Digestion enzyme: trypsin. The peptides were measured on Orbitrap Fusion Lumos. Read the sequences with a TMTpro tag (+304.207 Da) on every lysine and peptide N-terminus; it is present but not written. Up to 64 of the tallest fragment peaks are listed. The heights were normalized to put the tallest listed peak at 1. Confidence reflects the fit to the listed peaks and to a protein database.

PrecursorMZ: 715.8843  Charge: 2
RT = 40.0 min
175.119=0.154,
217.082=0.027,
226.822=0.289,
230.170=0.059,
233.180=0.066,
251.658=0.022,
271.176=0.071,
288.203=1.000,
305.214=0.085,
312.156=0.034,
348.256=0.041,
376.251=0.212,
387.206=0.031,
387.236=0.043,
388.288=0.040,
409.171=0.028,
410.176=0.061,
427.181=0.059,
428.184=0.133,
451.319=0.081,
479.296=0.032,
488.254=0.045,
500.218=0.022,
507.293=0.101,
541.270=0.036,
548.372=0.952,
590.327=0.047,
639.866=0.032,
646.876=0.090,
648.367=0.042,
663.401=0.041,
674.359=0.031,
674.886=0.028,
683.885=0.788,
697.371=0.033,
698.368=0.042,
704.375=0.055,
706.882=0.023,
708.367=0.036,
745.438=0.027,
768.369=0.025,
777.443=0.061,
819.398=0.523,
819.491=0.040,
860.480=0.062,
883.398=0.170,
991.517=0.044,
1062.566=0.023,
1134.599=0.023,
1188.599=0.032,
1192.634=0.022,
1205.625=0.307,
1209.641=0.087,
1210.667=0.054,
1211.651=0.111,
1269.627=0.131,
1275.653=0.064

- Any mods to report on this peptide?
  Yes, it is modified: oxidation on M3.

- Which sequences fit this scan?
  AMM(ox)NDPK
How sure: confident, 98%
Other contenders: n/a

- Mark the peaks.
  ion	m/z
y1	451.319
y2	548.372
y3	663.401
y4	777.443
b1	376.251
b2	507.293
b4	768.369
b5	883.398
y5-CH4SO	860.480
y6-CH4SO	991.517
b3-CH4SO	590.327
b4-CH4SO	704.375
b5-CH4SO	819.398
a1	348.256
a2	479.296
prec-CH4SO++	683.885
prec-H2O++	706.882
tag ion	305.214